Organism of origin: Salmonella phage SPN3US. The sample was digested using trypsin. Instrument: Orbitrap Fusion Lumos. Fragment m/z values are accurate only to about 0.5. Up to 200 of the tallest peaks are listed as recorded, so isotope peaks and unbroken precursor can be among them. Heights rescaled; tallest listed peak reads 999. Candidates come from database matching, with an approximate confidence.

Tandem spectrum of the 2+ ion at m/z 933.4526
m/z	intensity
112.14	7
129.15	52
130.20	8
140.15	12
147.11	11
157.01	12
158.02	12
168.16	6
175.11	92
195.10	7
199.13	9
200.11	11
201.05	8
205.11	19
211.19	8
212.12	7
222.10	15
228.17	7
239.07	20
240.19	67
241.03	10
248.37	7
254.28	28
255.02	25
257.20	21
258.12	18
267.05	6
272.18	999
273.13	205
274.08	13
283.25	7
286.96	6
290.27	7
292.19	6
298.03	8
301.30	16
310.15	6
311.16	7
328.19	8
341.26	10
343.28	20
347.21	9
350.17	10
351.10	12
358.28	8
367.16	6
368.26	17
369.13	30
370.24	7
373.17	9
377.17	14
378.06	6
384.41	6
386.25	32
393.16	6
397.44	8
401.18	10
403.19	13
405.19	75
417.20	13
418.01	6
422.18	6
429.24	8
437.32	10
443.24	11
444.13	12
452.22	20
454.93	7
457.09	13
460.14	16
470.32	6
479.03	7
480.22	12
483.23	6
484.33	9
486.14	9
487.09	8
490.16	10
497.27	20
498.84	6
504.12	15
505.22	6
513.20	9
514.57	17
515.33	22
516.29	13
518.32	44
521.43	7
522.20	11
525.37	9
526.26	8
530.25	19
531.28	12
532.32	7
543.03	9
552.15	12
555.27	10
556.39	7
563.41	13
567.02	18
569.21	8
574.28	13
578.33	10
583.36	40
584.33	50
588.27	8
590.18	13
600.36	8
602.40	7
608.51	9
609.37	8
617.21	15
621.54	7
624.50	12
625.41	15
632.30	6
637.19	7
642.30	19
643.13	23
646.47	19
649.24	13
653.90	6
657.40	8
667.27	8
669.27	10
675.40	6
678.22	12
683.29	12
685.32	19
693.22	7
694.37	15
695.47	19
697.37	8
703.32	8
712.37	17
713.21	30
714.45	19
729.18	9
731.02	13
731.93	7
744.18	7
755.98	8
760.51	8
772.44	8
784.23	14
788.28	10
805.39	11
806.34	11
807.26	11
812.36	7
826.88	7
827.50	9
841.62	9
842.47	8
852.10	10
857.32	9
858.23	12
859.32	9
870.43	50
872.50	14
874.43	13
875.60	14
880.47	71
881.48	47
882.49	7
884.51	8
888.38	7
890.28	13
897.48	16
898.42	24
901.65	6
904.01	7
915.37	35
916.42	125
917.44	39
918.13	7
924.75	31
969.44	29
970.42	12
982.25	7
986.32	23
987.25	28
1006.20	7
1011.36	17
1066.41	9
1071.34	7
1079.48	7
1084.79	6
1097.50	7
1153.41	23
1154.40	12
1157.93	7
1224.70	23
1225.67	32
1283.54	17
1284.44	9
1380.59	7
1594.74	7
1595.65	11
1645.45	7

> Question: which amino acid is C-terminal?
That is arginine (R).

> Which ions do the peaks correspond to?
y1 +R 175.11 | y2 +P 272.18 | y5 +PVD 583.36 | y8 +PAE 880.47 | y12 1224.70 | b2 +KQ 257.20 | b3 +E 386.25 | b9 986.32 | y2-H2O 254.28 | b2-H2O 239.07 | b2-NH3 240.19 | b9-NH3 969.44 | y8 isotope 881.48 | b9-NH3 isotope 970.42

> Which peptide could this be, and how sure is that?
KQEQQAGSEPAEPVDPR
Reliability: firm, 99%

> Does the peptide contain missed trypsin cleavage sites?
n = 1; after K1.

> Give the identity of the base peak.
The peak at m/z 272.18 comes from y2, that is, the last 2 residues (PR), charge 1+.

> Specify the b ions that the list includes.
b2, b3 and b9.